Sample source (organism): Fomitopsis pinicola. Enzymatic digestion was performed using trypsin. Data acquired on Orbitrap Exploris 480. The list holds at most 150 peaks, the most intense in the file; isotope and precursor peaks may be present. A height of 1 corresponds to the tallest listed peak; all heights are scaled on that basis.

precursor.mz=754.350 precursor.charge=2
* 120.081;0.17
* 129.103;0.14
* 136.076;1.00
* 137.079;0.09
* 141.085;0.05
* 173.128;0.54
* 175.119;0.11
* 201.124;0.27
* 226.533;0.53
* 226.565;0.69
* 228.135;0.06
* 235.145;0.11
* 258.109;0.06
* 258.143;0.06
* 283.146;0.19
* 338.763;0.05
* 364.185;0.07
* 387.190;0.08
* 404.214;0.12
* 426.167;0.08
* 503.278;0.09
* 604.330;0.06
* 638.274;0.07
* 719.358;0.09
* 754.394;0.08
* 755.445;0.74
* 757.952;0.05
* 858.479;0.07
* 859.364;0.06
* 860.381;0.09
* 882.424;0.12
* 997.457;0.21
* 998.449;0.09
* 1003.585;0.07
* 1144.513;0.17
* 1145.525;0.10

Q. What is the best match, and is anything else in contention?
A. {"SLYFDYDTVQEK": 0.99}

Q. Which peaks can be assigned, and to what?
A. imm F 120.081; y1-18 129.103; imm Y 136.076; imm Y isotope 137.079; a2 173.128; b2 201.124; int(VQ) 228.135; int(QE) 258.109; y2-18 258.143; b3 364.185; y3-17 387.190; y3 404.214; int(YFD) 426.167; y4 503.278; y5 604.330; y6 719.358; y7 882.424; y8 997.457; y9 1144.513; y9 isotope 1145.525